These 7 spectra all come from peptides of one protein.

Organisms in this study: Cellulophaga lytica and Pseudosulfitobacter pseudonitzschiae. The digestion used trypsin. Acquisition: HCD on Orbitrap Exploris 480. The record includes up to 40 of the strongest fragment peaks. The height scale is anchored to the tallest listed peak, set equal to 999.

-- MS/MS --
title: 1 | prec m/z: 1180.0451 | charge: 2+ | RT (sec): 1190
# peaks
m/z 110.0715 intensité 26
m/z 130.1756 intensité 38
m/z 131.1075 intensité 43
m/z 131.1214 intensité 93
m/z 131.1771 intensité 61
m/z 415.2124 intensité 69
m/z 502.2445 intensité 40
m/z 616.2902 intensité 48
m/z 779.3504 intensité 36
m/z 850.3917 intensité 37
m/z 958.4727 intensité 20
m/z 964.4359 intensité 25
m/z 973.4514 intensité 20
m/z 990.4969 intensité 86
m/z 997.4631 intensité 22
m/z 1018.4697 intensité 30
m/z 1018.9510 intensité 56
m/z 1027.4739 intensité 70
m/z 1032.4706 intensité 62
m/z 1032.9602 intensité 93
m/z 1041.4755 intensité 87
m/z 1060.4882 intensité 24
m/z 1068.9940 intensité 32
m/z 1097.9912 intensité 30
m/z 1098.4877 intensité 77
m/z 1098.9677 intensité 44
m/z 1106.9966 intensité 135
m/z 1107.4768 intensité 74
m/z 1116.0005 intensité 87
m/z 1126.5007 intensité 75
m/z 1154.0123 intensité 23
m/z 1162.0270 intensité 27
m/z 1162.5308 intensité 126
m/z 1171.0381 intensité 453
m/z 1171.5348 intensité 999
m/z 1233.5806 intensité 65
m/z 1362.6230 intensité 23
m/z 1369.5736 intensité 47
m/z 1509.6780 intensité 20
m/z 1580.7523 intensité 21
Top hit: QFKVSREDQDEFAYNSHMK (confidence 0.99)
Annotation: 110.0715 (imm(H)), 415.2124 (y3), 502.2445 (y4), 616.2902 (y5), 779.3504 (y6), 850.3917 (y7), 964.4359 (b16-NH3²⁺), 990.4969 (b8), 997.4631 (y8), 1032.4706 (b17-H2O²⁺), 1032.9602 (b17-NH3²⁺), 1041.4755 (b17²⁺), 1097.9912 (b18-H2O²⁺), 1098.4877 (b18-NH3²⁺), 1106.9966 (b18²⁺), 1116.0005 (y18²⁺), 1126.5007 (y9), 1171.0381 (prec-H2O²⁺), 1171.5348 (prec-NH3²⁺), 1233.5806 (b10), 1362.6230 (b11), 1369.5736 (y11), 1509.6780 (b12), 1580.7523 (b13)

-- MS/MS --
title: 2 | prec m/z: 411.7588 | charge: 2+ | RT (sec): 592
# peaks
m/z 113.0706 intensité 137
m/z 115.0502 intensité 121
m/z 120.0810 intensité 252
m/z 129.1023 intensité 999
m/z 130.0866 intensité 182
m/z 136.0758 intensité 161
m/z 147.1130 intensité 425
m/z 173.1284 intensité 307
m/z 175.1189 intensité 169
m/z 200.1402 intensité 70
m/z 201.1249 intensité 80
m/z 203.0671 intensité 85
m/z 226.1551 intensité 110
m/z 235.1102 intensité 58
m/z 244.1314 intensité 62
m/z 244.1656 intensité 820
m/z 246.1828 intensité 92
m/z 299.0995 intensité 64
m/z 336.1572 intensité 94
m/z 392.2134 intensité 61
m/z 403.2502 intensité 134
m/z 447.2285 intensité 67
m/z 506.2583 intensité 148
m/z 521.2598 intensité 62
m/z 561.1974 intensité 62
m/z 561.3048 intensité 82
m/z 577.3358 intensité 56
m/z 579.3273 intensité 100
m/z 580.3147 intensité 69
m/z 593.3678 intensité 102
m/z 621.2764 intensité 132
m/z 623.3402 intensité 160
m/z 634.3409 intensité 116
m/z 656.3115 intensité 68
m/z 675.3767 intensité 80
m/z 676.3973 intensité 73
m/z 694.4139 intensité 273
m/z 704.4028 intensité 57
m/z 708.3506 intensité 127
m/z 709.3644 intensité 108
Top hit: KTAYIVK (confidence 0.99)
Annotation: 129.1023 (y1-H2O), 130.0866 (y1-NH3), 136.0758 (imm(Y)), 147.1130 (y1), 246.1828 (y2), 336.1572 (internal TAY), 447.2285 (b4-NH3), 577.3358 (b5), 593.3678 (y5), 676.3973 (b6), 694.4139 (y6)

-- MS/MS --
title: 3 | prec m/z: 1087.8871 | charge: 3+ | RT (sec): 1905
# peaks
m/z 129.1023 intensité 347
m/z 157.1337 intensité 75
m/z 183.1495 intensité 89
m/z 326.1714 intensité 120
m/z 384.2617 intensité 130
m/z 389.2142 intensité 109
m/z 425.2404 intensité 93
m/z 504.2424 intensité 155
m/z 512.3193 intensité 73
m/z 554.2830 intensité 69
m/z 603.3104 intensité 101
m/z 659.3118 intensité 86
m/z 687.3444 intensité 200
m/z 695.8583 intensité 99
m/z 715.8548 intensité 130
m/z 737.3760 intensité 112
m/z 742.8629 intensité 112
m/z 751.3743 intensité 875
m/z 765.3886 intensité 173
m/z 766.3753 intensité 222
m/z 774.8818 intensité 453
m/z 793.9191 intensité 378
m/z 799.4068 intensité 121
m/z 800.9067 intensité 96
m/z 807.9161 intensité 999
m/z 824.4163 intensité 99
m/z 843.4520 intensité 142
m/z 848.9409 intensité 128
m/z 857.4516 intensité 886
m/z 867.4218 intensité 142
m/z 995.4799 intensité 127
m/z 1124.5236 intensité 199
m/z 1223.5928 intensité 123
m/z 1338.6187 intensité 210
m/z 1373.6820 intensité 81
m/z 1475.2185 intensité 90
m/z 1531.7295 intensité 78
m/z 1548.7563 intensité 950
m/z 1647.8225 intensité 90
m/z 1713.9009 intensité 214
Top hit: ALKAQAEDRFQDQIVPIDVEQTYVDANGK (confidence 0.99)
Annotation: 129.1023 (y1-H2O), 157.1337 (a2), 326.1714 (internal PID), 384.2617 (b4), 389.2142 (y4), 425.2404 (internal VPID), 504.2424 (y5), 512.3193 (b5), 554.2830 (internal PIDVE), 603.3104 (y6), 687.3444 (b12²⁺), 742.8629 (b13-NH3²⁺), 751.3743 (b13²⁺), 766.3753 (y7), 774.8818 (y14²⁺), 799.4068 (b14-NH3²⁺), 807.9161 (b14²⁺), 824.4163 (y15²⁺), 848.9409 (b15-NH3²⁺), 857.4516 (b15²⁺), 867.4218 (y8), 995.4799 (y9), 1124.5236 (y10), 1223.5928 (y11), 1338.6187 (y12), 1373.6820 (b12), 1475.2185 (y26²⁺), 1531.7295 (y14-NH3), 1548.7563 (y14), 1647.8225 (y15), 1713.9009 (b15)

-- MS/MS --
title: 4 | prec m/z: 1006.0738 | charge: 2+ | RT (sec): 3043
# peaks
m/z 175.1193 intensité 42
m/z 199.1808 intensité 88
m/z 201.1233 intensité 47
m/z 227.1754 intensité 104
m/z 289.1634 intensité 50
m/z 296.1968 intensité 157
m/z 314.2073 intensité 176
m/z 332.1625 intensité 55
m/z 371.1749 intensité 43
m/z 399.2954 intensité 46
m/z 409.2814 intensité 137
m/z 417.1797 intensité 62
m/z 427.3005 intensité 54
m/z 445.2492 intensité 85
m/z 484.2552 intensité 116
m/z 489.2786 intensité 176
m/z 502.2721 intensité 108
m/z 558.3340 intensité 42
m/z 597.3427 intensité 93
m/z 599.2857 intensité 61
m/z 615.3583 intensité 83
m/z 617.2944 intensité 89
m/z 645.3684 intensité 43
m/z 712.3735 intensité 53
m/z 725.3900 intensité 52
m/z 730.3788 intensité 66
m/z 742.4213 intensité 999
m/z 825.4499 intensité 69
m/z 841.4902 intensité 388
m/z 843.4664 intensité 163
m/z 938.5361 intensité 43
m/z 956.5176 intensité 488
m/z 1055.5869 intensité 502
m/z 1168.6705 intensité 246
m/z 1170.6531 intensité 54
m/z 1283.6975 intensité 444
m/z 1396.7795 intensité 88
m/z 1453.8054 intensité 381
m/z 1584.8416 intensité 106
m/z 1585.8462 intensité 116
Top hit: LISLMGLDIVDVPGVTVNR (confidence 0.99)
Annotation: 175.1193 (y1), 199.1808 (a2), 201.1233 (internal IS), 227.1754 (b2), 289.1634 (y2), 296.1968 (b3-H2O), 314.2073 (b3), 332.1625 (internal SLM), 409.2814 (b4-H2O), 417.1797 (internal MGLD), 445.2492 (internal ISLM), 489.2786 (y4), 558.3340 (b5), 597.3427 (b6-H2O), 615.3583 (b6), 645.3684 (y6), 725.3900 (y7-NH3), 742.4213 (y7), 825.4499 (b8-H2O), 841.4902 (y8), 843.4664 (b8), 938.5361 (b9-H2O), 956.5176 (y9), 1055.5869 (y10), 1168.6705 (y11), 1170.6531 (b11), 1283.6975 (y12), 1396.7795 (y13), 1453.8054 (y14), 1584.8416 (y15), 1585.8462 (y15 iso1)

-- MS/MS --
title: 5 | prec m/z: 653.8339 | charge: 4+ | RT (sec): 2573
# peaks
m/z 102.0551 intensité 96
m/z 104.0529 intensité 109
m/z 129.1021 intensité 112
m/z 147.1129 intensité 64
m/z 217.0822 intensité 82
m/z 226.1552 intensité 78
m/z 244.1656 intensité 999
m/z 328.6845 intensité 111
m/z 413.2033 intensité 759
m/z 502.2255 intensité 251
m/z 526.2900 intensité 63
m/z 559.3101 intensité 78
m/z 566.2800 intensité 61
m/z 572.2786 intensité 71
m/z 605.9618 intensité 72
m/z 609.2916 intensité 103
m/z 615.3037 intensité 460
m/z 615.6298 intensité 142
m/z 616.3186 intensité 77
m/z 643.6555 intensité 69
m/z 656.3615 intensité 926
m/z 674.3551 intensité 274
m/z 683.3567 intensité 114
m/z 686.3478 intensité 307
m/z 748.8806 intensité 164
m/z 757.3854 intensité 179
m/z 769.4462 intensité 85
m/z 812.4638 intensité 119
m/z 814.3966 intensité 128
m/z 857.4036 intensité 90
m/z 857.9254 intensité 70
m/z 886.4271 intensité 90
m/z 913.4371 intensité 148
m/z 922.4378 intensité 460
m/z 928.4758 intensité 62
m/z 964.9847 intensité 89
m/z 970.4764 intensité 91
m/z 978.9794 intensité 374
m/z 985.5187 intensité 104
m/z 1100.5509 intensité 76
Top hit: RTDELAAETIKHMMSELPSLDPK (confidence 0.99)
Annotation: 102.0551 (imm(E)), 104.0529 (imm(M)), 129.1021 (y1-H2O), 147.1129 (y1), 217.0822 (internal TD), 226.1552 (y2-H2O), 244.1656 (y2), 328.6845 (y6²⁺), 413.2033 (internal PSLD), 502.2255 (b4), 559.3101 (y5), 572.2786 (b15³⁺), 615.3037 (b5), 656.3615 (y6), 674.3551 (b12-H2O²⁺), 683.3567 (b12²⁺), 686.3478 (b6), 748.8806 (b13²⁺), 757.3854 (b7), 769.4462 (y7), 814.3966 (b14²⁺), 886.4271 (b8), 913.4371 (b16-H2O²⁺), 922.4378 (b16²⁺), 928.4758 (y16²⁺), 978.9794 (b17²⁺), 985.5187 (y9), 1100.5509 (b10)

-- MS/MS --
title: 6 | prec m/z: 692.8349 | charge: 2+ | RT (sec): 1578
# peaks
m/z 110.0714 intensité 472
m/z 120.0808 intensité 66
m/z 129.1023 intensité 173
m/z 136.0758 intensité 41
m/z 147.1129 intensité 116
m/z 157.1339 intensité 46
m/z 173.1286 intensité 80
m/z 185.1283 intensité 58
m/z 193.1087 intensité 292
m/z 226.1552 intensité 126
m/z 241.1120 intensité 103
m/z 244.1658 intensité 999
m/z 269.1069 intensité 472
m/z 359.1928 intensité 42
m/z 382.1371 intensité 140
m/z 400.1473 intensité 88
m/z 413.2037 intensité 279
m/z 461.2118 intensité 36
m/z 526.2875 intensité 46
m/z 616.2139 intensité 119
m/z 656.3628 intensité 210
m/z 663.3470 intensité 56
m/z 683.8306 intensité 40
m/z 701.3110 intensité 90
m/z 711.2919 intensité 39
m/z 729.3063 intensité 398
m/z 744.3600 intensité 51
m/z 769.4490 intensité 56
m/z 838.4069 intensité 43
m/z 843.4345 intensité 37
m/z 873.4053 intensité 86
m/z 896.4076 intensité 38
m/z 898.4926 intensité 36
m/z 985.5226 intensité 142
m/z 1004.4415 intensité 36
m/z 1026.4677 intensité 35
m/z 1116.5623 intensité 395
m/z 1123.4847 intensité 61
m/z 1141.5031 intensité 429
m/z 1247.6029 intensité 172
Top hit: HMMSELPSLDPK (confidence 0.99)
Annotation: 110.0714 (imm(H)), 129.1023 (y1-H2O), 147.1129 (y1), 226.1552 (y2-H2O), 241.1120 (a2), 244.1658 (y2), 269.1069 (b2), 359.1928 (y3), 382.1371 (b3-H2O), 400.1473 (b3), 413.2037 (internal PSLD), 656.3628 (y6), 683.8306 (prec-H2O²⁺), 701.3110 (a6), 711.2919 (b6-H2O), 729.3063 (b6), 769.4490 (y7), 898.4926 (y8), 985.5226 (y9), 1026.4677 (b9), 1116.5623 (y10), 1123.4847 (b10-H2O), 1141.5031 (b10), 1247.6029 (y11)

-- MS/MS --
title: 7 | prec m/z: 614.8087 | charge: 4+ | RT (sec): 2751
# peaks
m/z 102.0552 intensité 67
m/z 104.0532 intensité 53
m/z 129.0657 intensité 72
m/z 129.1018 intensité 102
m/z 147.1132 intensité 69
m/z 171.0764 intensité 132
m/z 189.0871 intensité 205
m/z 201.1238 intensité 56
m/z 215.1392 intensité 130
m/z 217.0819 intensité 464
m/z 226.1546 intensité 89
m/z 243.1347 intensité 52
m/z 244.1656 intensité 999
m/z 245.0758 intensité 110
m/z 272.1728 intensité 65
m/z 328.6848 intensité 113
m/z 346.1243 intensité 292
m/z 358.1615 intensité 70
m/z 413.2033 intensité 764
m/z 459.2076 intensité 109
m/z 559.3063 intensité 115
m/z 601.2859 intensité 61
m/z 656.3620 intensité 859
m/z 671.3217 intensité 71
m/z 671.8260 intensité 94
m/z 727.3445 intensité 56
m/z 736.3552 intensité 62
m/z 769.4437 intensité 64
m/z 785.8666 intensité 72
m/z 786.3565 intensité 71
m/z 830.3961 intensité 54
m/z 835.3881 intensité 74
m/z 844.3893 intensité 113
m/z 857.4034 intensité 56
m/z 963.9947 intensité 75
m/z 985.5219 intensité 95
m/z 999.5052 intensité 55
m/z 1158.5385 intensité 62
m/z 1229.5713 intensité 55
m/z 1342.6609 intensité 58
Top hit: TDELAAETIKHMMSELPSLDPK (confidence 0.99)
Annotation: 102.0552 (imm(E)), 104.0532 (imm(M)), 129.1018 (y1-H2O), 147.1132 (y1), 189.0871 (a2), 201.1238 (internal SL), 215.1392 (internal TI), 217.0819 (b2), 226.1546 (y2-H2O), 243.1347 (internal EL), 244.1656 (y2), 245.0758 (internal DE), 328.6848 (y6²⁺), 346.1243 (b3), 358.1615 (internal DEL), 413.2033 (internal PSLD), 459.2076 (b4), 559.3063 (y5), 601.2859 (b6), 656.3620 (y6), 727.3445 (b13-H2O²⁺), 736.3552 (b13²⁺), 769.4437 (y7), 835.3881 (b15-H2O²⁺), 844.3893 (b15²⁺), 963.9947 (y17²⁺), 985.5219 (y9), 999.5052 (y18²⁺)

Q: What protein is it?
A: Acetyl-CoA acetyltransferase (Celly_2544, F0RIL7, Cellulophaga lytica).

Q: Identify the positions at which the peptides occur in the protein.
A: KTAYIVK (2-8), RTDELAAETIKHMMSELPSLDPK (26-48), TDELAAETIKHMMSELPSLDPK (27-48), HMMSELPSLDPK (37-48), LISLMGLDIVDVPGVTVNR (71-89), QFKVSREDQDEFAYNSHMK (159-177), ALKAQAEDRFQDQIVPIDVEQTYVDANGK (178-206).

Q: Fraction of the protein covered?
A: Residues covered: 97; residues in the protein: 396; coverage: 24%.